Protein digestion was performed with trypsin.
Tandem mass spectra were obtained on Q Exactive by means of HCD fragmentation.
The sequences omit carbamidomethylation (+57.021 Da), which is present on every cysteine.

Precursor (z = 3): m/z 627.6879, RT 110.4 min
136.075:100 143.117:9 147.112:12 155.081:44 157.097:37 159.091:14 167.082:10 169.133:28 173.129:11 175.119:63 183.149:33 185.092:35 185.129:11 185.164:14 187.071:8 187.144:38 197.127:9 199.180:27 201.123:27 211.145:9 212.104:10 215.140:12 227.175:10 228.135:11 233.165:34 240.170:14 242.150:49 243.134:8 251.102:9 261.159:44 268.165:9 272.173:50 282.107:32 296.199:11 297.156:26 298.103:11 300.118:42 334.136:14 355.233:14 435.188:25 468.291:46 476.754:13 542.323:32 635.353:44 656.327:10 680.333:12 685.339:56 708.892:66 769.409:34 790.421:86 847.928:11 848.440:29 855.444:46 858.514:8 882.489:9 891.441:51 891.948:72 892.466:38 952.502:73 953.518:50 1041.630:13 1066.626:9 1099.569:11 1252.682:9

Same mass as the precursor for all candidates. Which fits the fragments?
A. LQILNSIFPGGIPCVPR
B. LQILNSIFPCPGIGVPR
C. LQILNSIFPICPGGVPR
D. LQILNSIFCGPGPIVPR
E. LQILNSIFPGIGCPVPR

Chosen: E (LQILNSIFPGIGCPVPR). Matched b and y ions stand at 8 for A, 8 for B, 8 for C, 7 for D and 10 for E.

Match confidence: 0.99
Fragment matches: {"175.119": "y1", "228.135": "internal-GIG", "242.150": "b2", "268.165": "internal-PGI", "272.173": "y2", "355.233": "b3", "468.291": "y4", "476.754": "y9^2", "685.339": "y6", "855.444": "y8", "952.502": "y9", "1099.569": "y10"}